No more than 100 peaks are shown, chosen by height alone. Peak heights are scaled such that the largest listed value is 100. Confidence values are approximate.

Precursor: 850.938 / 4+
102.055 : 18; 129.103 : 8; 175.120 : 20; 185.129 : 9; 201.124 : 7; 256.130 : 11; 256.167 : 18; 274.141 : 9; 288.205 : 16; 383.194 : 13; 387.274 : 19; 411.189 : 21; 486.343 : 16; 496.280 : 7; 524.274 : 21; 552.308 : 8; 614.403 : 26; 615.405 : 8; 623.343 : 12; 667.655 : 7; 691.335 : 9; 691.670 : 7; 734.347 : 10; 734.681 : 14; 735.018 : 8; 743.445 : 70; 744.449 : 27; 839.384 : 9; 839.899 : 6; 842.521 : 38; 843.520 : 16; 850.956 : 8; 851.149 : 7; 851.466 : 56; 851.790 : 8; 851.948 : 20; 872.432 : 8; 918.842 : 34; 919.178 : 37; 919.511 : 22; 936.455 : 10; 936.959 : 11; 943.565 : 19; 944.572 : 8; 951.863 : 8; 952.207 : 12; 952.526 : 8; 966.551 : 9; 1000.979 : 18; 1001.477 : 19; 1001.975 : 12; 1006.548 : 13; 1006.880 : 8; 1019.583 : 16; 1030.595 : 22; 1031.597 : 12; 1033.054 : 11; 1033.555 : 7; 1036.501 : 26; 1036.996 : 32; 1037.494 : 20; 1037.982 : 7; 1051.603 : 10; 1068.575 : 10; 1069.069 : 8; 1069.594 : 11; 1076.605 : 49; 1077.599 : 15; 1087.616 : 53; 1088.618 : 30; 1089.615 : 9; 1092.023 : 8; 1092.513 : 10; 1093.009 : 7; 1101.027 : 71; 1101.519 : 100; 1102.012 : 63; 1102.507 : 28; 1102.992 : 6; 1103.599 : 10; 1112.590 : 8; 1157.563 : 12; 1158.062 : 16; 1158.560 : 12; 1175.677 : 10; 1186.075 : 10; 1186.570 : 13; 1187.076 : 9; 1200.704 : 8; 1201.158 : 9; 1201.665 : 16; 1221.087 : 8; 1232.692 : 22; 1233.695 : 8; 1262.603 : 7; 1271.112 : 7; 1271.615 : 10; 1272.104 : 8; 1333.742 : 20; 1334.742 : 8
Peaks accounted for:
- 175.120: y1+
- 288.205: y2+
- 387.274: y3+
- 486.343: y4+
- 614.403: y5+
- 743.445: y6+
- 842.521: y7+
- 943.565: y8+
- 1030.595: y9+
- 1087.616: y10+
- 1200.704: y11+
- 411.189: b4+
- 524.274: b5+
- 623.343: b6+
- 936.455: b17++
- 1000.979: b18++
- 667.655: b18+++
- 1036.501: b19++
- 691.335: b19+++
- 1101.027: b20++
- 734.347: b20+++
- 1157.563: b21++
- 1186.075: b22++
- 1092.023: b20-H2O++
- 1271.112: b24-H2O++
- 383.194: a4+
- 496.280: a5+
- 201.124: internal-TV
- 102.055: immonium E
- 615.405: y5+ M+1
- 691.670: b19+++ M+1
- 734.681: b20+++ M+1
- 735.018: b20+++ M+2
- 744.449: y6+ M+1
- 843.520: y7+ M+1
- 936.959: b17++ M+1
- 944.572: y8+ M+1
- 1001.477: b18++ M+1
- 1001.975: b18++ M+2
- 1031.597: y9+ M+1
- 1036.996: b19++ M+1
- 1037.494: b19++ M+2
- 1088.618: y10+ M+1
- 1089.615: y10+ M+2
- 1158.062: b21++ M+1
- 1158.560: b21++ M+2
- 1186.570: b22++ M+1
- 1187.076: b22++ M+2
- 1271.615: b24-H2O++ M+1
Match: [Gln->pyro-Glu]-QADLIVMAHHTKEGEVEEAEIGSTVEQVVLR
Estimated confidence: confident
Formula: C146H238N40O51S
Intensity explained: 52%
Bond coverage: 17 of 30
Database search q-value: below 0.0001
Protein: Universal stress protein family (DVU_0261, Q72FF3)
Position in protein: 262-292
Order not fixed by the main ion series: Q1-L4, M7-E17
Likely interfering peptide: ALALTGVGPYAISEIVK, 2+, precursor 851.50. Ions: b2+ 185.129, b3+ 256.167, y9+ 1019.583, y10+ 1076.605, y11+ 1175.677, y12+ 1232.692, y13+ 1333.742

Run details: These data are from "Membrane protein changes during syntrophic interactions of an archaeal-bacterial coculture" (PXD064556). Species in the dataset: Nitratidesulfovibrio vulgaris str. Hildenborough and Methanococcus maripaludis S2. Sample conditions: material: whole cells; medium: CCMA medium, anaerobic, 37 °C; time: stationary phase. The digesting enzyme was trypsin. Instrument = Orbitrap Exploris 480; fragmentation = HCD.